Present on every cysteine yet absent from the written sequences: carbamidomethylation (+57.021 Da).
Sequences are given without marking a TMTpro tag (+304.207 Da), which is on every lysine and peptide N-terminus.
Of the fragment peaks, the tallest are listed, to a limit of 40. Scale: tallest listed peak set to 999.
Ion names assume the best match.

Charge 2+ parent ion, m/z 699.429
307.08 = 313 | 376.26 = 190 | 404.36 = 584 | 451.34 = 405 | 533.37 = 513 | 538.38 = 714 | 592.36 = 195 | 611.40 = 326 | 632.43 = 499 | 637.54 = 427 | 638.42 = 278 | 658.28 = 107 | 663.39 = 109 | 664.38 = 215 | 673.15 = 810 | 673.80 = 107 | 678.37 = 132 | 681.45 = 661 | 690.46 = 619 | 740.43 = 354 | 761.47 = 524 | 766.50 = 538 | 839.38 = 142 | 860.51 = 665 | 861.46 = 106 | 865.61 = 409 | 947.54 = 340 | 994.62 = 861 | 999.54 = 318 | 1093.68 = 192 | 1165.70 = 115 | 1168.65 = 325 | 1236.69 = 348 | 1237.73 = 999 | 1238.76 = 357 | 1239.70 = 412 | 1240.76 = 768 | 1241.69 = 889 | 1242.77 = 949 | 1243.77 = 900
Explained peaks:
mz,ion
376.26,a1
404.36,b1
451.34,y1
533.37,b2
538.38,y2
632.43,b3
637.54,y3
690.46,parent-H2O++
761.47,b4
766.50,y4
860.51,b5
861.46,b5 13C
865.61,y5
947.54,b6
994.62,y6
Putative peptide: VEVEVSK, 99%
Mods: only the fixed ones
Chemical formula: C50[13C]14H110N10[15N]4O19
Calculated mass: 1396.8423 Da
Source protein: Secreted protein (KY5_3790c, A0A291QB71)
Protein positions: 155-161
Measured neutral mass: 1396.843 Da
Residues whose order the peaks leave open: none

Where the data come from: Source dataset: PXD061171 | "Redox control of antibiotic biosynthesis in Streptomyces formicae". Sample origin: Streptomyces formicae. Experimental condition: material: whole-cell biomass; medium: SFM agar; time: 5 days growth. The peptides come from proteins digested with trypsin. Run on Orbitrap Eclipse, fragmented with CID. Expect fragment mass errors of up to 0.5 m/z.